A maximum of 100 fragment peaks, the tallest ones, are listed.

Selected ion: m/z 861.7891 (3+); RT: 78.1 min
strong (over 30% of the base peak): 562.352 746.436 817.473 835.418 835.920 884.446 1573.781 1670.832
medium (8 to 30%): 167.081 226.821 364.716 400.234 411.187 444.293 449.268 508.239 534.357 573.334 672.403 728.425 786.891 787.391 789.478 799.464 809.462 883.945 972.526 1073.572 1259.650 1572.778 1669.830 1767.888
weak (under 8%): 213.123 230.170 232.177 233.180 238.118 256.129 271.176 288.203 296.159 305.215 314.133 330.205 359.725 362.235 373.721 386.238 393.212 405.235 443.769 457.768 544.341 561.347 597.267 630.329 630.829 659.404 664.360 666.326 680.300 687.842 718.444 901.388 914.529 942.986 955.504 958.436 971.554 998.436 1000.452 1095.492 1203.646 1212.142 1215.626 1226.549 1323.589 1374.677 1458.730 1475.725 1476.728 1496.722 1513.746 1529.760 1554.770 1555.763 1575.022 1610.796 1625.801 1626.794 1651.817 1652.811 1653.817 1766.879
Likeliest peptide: (+304.21)-GSLPSAPPPTDWTYHVEGVLR 99%
Mods: a TMTpro tag on the N-terminus
Calculated mass: 2582.3454 Da
Precursor error: +0.0 ppm
Intensity explained: 89%
Backbone bonds with an ion: 18 of 20
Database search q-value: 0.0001
Taxon: Bdellovibrio bacteriovorus
Residues whose order the peaks leave open: G18-V19, L20-R21
Labelled peaks:
  562.352 b3
  817.473 b6
  835.920 y14++ isotope
  835.418 y14++
  746.436 b5
  884.446 y15++ isotope
  1670.832 y14 isotope
  1573.781 y13 isotope
  1572.778 y13
  728.425 b5-H2O
  1669.830 y14
  449.268 b2
  883.945 y15++
  799.464 b6-H2O
  789.478 a6
  1259.650 y10
  787.391 y13++ isotope
  809.462 y7
  1073.572 y9
  534.357 a3
  972.526 y8
  508.239 internal-PPPTD
  444.293 y4
  672.403 y6
  786.891 y13++
  411.187 internal-PPTD
  573.334 y5
  1767.888 y15 isotope
  1476.728 y12 isotope
  1374.677 y11
  718.444 a5
  1766.879 y15
  544.341 b3-H2O
  362.235 b1
  238.118 internal-PSA-H2O
  405.235 y7++
  1475.725 y12
  314.133 internal-PTD
  630.829 y10++ isotope
  659.404 b4
  630.329 y10++
  393.212 internal-PPPT
  1653.817 y14-NH3 isotope
  305.215 whole tag
  288.203 y2
  1652.811 y14-NH3
  1555.763 y13-NH3
  687.842 y11++
  597.267 internal-PPTDW
  1554.770 y13-H2O
  1651.817 y14-H2O
  256.129 internal-PSA
  955.504 y8-NH3
  914.529 b7
  296.159 internal-PPT
  271.176 y2-NH3

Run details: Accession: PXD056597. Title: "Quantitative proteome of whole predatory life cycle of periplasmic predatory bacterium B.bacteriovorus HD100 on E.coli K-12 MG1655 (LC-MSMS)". Origin (species): Bdellovibrio bacteriovorus HD100. The sample was digested using trypsin. Instrument of acquisition: Orbitrap Fusion Lumos.